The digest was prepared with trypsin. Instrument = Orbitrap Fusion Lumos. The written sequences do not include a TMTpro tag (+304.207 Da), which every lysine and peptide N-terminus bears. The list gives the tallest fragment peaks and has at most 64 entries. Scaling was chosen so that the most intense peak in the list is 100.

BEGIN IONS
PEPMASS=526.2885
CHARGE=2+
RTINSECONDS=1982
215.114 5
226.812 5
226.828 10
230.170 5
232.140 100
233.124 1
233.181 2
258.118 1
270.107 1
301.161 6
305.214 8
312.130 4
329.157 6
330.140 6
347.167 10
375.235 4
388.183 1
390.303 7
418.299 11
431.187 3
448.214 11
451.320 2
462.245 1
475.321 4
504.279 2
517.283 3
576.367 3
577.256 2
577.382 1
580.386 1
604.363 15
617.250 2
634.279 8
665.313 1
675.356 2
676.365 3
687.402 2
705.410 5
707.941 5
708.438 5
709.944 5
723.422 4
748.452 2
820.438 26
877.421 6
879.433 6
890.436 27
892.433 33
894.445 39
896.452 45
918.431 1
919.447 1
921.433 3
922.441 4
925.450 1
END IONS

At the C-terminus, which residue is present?
That is arginine (R).

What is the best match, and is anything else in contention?
IGETN[+0.9840]GR
How sure: 0.99

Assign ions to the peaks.
215.114 (y_2-NH3) | 232.140 (y_2) | 305.214 (intact tag) | 329.157 (y_3-H2O) | 330.140 (y_3-NH3) | 347.167 (y_3) | 390.303 (a_1) | 418.299 (b_1) | 431.187 (y_4-NH3) | 448.214 (y_4) | 475.321 (b_2) | 517.283 (precursor-H2O(2+)) | 576.367 (a_3) | 577.256 (y_5) | 604.363 (b_3) | 617.250 (y_6-NH3) | 634.279 (y_6) | 687.402 (b_4-H2O) | 705.410 (b_4) | 820.438 (b_5)